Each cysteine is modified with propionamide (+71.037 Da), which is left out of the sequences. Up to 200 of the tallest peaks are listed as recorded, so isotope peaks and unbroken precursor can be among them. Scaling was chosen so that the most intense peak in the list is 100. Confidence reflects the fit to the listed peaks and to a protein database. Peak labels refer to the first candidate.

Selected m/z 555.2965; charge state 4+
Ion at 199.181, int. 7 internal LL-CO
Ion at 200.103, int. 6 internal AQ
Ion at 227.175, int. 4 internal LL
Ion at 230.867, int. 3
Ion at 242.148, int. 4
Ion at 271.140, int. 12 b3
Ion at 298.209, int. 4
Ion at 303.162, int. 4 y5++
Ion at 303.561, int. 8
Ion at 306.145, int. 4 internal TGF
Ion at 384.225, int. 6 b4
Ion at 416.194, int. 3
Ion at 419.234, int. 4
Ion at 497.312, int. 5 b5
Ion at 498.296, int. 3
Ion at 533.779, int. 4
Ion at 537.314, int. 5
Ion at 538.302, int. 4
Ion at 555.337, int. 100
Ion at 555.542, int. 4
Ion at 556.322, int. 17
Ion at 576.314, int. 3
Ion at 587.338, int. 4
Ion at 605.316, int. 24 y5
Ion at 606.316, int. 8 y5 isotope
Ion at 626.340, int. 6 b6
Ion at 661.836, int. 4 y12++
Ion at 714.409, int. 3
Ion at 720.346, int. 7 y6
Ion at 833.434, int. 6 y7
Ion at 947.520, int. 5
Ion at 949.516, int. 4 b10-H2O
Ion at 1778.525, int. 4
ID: AAQLLEAQAATGFLLDPHSHK
Estimated confidence: 90%
Alternative assignments: -
Modified residues: none; Error: +1.2 ppm; Share of listed intensity explained: 37%; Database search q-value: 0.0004; Neutral mass: 2217.157 Da

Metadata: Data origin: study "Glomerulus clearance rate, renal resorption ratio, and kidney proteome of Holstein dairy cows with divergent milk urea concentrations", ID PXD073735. Species sampled: Bos taurus. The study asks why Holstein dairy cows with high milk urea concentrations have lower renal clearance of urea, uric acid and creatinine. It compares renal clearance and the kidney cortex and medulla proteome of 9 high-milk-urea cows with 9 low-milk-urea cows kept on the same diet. Recorded for this sample: strain: German Holstein; material: kidney cortex and medulla; medium: total mixed ration, 15% crude protein. The protein sample was treated with trypsin for digestion. Tandem mass spectra were obtained on Q Exactive HF.